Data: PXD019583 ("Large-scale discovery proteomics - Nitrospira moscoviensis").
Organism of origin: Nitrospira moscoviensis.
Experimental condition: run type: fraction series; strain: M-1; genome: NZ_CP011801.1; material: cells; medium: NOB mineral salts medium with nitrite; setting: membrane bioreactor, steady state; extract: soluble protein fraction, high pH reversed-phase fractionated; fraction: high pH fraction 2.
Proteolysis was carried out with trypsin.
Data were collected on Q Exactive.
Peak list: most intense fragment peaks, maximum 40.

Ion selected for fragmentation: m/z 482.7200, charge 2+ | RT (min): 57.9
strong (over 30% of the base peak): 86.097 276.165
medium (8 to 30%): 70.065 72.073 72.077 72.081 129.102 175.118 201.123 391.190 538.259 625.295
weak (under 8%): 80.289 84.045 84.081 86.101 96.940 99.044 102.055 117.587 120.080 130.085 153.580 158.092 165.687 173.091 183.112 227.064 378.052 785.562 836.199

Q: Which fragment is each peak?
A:
175.118,y1
276.165,y2
391.190,y3
538.259,y4
625.295,y5
227.064,b2
158.092,y1-17
84.045,a1
183.112,LS-18 internal
201.123,LS internal
86.097,immonium L/I
120.080,immonium F

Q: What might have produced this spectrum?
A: {"[Gln->pyro-Glu]-QDLSFDTR": "99%"}

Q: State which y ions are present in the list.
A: y1, y2, y3, y4 and y5.

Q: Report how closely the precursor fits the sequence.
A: Expected m/z 482.7222; deviation -4.5 ppm.